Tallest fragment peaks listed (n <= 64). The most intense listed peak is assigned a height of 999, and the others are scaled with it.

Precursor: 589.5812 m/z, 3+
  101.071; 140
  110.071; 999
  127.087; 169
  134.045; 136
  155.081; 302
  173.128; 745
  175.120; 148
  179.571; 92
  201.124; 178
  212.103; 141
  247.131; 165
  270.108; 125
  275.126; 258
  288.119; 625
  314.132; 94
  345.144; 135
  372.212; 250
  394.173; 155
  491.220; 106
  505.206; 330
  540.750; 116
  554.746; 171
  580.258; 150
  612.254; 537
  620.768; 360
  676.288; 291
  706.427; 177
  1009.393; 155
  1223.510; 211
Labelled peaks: 134.05 (y1); 288.12 (y3); 345.14 (y4); 201.12 (b2); 1009.39 (b8); 505.21 (b8 2+); 554.75 (b9 2+); 1223.51 (b10); 612.25 (b10 2+); 676.29 (b11 2+); 270.11 (y3-H2O); 173.13 (a2); 127.09 (int(GP-CO)); 155.08 (int(GP)); 212.10 (int(GPG)); 247.13 (int(HH-CO)); 275.13 (int(HH)); 101.07 (Q immonium); 110.07 (H immonium)
Shortlist:
  TVEM(+15.99)HHEEVDQAGPGD, 90%
  TVEMHH(+15.99)EEVDQAGPGD, 5%
Modifications: oxidation on M4 | Calculated monoisotopic mass: 1765.7213 Da | Intensity explained: 78% | Bond coverage: 8 of 15 | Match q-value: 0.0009 | Precursor neutral mass: 1765.722 Da | Peptide ends: one end was not made by the enzyme | Order taken from the database: T1-V2, E3-E8, P14-G15

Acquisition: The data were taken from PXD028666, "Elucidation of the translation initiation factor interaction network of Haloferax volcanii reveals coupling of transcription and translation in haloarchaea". Species of origin: Haloferax volcanii. Recorded for this sample: material: cytoplasmic extract, nickel affinity eluate; extract: His6-tag co-affinity isolation, tryptic digest. Protease: trypsin. The instrument was LTQ Orbitrap Velos, and the fragmentation method was HCD.